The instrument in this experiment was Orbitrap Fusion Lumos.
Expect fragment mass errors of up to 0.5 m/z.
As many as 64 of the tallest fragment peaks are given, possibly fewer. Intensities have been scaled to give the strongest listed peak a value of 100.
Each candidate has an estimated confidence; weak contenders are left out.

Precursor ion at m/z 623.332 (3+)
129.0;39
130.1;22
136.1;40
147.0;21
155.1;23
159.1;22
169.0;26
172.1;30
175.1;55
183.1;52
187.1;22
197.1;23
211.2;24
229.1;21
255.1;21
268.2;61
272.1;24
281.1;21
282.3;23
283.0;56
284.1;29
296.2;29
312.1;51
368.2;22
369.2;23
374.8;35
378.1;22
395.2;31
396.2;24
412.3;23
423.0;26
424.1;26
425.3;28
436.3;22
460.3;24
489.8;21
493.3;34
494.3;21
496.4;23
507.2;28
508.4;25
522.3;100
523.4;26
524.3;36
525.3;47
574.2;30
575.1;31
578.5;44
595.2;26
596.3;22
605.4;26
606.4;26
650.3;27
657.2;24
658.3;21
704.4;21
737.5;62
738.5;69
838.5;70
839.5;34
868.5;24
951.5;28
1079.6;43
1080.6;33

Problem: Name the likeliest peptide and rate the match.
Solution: LS[Phospho]LPGQLGALTSQPLHR
Posterior probability: 99%

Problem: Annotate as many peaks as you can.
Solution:
175.1  y1+
183.1  b2-H3PO4+
281.1  b2+
296.2  b3-H3PO4+
312.1  y2+
369.2  y6++
374.8  b8-H3PO4++
425.3  y3+
522.3  y4+
523.4  y4+ 13C
650.3  y5+
737.5  y6+
838.5  y7+
839.5  y7+ 13C
951.5  y8+
1079.6  y10+
1080.6  y10+ 13C